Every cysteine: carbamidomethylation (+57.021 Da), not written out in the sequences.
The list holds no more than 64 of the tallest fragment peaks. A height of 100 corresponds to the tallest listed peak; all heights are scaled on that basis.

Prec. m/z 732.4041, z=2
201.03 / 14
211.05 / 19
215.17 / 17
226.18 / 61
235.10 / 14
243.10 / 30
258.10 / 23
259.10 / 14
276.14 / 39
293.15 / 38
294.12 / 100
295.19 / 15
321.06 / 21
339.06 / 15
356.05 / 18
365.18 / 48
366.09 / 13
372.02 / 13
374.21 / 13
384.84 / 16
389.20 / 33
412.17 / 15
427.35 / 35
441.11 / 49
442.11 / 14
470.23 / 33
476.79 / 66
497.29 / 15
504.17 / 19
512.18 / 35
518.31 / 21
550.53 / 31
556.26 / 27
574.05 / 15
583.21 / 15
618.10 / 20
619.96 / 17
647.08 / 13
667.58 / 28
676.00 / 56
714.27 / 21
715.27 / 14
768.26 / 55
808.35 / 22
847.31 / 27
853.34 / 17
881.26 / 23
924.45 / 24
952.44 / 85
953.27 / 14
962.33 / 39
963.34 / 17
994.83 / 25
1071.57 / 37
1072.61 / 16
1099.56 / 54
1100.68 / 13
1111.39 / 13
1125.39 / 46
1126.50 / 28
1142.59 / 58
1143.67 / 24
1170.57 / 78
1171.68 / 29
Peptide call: LAERPSNIAFAFK (prob. 99%)
Modifications: none
Molecular formula: C68H106N18O18
Theoretical neutral mass: 1462.7932 Da
Precursor error: +0.3 ppm
Intensity explained: 41%
Backbone bonds with an ion: 7 of 12
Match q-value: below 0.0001
Protein: Proline dehydrogenase 2 (putB, P94390)
Position in protein: 286-298
Residues whose order the peaks leave open: A2-R4, P5-N7, F12-K13
Peak annotations: y2-H2O (276.14), y2 (294.12), y3 (365.18), y3 13C (366.09), b7^2+ (384.84), b4 (470.23), b9^2+ (476.79), y4 (512.18), y5 (583.21), y12^2+ (676.00), b7 (768.26), a9 (924.45), b9 (952.44), b9 13C (953.27), b10 (1099.56), b10 13C (1100.68), b11 (1170.57), b11 13C (1171.68)

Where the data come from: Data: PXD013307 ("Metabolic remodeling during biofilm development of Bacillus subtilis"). Source species: Bacillus subtilis subsp. subtilis NCIB 3610 = ATCC 6051 = DSM 10. Experimental condition: strain: NCIB 3610; material: pellicle biofilm cells; time: 28 h. The peptides result from digestion with trypsin. The experiment used HCD for fragmentation. Fragment tolerance: 0.5 m/z.